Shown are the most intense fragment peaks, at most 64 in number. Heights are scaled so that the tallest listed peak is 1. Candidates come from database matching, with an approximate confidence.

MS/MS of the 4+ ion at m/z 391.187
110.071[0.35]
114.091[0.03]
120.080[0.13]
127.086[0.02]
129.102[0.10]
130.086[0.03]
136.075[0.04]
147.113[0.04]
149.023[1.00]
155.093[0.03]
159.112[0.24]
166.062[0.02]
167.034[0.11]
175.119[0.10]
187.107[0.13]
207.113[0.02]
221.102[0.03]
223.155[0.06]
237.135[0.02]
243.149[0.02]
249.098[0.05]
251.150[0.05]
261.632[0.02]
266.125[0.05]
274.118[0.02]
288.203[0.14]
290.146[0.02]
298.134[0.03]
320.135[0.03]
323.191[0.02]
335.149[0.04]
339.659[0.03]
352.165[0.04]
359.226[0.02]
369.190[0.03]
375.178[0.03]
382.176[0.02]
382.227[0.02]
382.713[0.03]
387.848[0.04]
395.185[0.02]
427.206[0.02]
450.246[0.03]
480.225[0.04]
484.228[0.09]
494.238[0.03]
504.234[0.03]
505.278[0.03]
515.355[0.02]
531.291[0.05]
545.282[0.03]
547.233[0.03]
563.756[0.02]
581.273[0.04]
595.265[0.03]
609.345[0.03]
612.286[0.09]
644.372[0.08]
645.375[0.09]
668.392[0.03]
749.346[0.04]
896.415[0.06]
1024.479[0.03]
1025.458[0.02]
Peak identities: 110.07 (H immonium); 159.11 (a2); 187.11 (b2); 120.08 (F immonium); 484.23 (y4); 612.29 (y5); 896.42 (y7); 749.35 (y6); 581.27 (y9²⁺); 387.85 (y9³⁺); 480.23 (DVHQ internal); 352.17 (DVH internal); 595.27 (y5-NH3); 298.13 (y5-NH3²⁺); 1024.48 (y8); 375.18 (y6²⁺); 290.15 (y2); 427.21 (y3)
Putative peptide: SVDVHQFHQGHRD, secure, 99%
Modifications: none
Bonds covered: 9 of 12
From protein: asparagine synthase (glutamine-hydrolyzing) (TGME49_253430, A0A125YQ68)
Residues the ladder does not order: S1-V2, D3-V4, R12-D13

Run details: The sample derives from Toxoplasma gondii ME49. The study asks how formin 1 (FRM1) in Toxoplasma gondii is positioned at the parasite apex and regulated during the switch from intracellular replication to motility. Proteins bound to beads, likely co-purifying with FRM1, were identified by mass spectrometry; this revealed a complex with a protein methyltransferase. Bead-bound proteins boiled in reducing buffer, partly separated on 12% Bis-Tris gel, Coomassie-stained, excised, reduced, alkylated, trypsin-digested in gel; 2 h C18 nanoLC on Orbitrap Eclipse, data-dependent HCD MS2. Recorded for this sample: strain: ME49; extract: in-gel tryptic digest. Cleaved with trypsin. MS/MS acquired on Orbitrap Eclipse.